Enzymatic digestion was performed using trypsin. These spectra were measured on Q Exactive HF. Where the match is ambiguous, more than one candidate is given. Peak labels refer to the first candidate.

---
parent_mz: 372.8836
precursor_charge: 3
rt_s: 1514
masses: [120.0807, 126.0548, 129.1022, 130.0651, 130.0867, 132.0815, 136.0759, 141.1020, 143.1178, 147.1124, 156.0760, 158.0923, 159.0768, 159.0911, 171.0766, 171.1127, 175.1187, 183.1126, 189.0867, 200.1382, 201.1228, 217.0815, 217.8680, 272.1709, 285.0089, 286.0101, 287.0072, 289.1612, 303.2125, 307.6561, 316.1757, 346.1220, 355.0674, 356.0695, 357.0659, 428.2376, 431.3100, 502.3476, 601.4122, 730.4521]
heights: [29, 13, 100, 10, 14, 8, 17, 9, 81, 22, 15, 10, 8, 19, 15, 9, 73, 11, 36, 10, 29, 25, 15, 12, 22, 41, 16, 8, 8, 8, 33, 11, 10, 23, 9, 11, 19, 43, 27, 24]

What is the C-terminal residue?
R, arginine.

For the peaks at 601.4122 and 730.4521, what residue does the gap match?
Between the peaks lies a gap of 129.0399, matching glutamate (E), for which the residue mass is 129.0426.

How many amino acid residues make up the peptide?
Length: 10 residues.

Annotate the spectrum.
175.12 y(1) | 303.21 y(2) | 431.31 y(3) | 502.35 y(4) | 601.41 y(5) | 730.45 y(6) | 171.11 b(2) | 158.09 y(1)-NH3 | 143.12 a(2) | 346.12 SEE internal

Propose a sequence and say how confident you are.
GISEEVAKKR
Probability correct: 0.99

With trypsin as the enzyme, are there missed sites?
Missed after K8 and K9; count 2.

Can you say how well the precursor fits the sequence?
Against the calculated m/z of 372.8839, the error is -0.8 ppm.

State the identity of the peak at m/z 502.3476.
Ion y(4) is the peak at m/z 502.3476: the last 4 residues (AKKR), charge 1+.